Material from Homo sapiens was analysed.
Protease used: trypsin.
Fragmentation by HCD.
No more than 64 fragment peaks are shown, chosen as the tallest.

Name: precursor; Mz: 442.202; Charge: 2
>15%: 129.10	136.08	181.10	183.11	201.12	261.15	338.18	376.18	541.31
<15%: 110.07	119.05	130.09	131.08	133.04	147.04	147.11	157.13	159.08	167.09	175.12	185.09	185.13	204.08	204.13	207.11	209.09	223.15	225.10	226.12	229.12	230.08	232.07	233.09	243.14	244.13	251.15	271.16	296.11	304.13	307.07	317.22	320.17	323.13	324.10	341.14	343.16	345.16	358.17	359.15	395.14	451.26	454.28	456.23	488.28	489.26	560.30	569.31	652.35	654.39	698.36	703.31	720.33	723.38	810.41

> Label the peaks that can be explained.
147.11: y1 +K, 261.15: y2 +N, 376.18: y3 +N[Deamidated], 489.26: y4 +L, 560.30: y5 +A, 720.33: y6 +C[Carbamidomethyl], 324.10: b2 +YC[Carbamidomethyl], 395.14: b3 +A, 129.10: y1-18, 130.09: y1-17, 243.14: y2-18, 244.13: y2-17, 358.17: y3-18, 359.15: y3-17, 703.31: y6-17, 296.11: a2, 157.13: internal AL-28, 185.13: internal AL, 201.12: internal LN[Deamidated]-28, 204.08: internal C[Carbamidomethyl]A-28, 229.12: internal LN[Deamidated], 230.08: internal N[Deamidated]N, 232.07: internal C[Carbamidomethyl]A, 343.16: internal LN[Deamidated]N, 345.16: internal C[Carbamidomethyl]AL, 133.04: imm. C(cam), 136.08: imm. Y

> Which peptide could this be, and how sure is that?
YC[Carbamidomethyl]ALN[Deamidated]NK
Confidence: very high, 99%

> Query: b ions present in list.
b2 and b3.